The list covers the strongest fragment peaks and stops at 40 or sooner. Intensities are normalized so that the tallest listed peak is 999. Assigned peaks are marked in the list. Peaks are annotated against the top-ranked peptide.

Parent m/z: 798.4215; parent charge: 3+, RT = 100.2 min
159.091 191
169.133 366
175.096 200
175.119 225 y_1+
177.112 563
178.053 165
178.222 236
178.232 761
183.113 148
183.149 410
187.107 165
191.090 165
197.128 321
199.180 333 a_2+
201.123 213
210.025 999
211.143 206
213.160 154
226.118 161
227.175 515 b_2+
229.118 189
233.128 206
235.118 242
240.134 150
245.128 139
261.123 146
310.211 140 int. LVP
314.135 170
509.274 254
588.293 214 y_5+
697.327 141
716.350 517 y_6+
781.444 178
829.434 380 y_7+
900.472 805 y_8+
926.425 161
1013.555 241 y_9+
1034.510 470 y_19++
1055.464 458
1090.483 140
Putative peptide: LLVPPIGMGMQNEIAIQC[Carbamidomethyl]GPVR
Probability correct: 90%
Other candidates: none found
Molecular formula: C104H177N29O29S3
Precursor error: -0.1 ppm
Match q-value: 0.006
Residues whose order the peaks leave open: P4-E13, C18-V21

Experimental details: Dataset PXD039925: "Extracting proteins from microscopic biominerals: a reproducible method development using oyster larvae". Organism: Magallana hongkongensis. Sample details: material: larval shell; time: larva. Protease used: trypsin. Mass spectrometer Orbitrap Fusion Lumos, fragmentation HCD.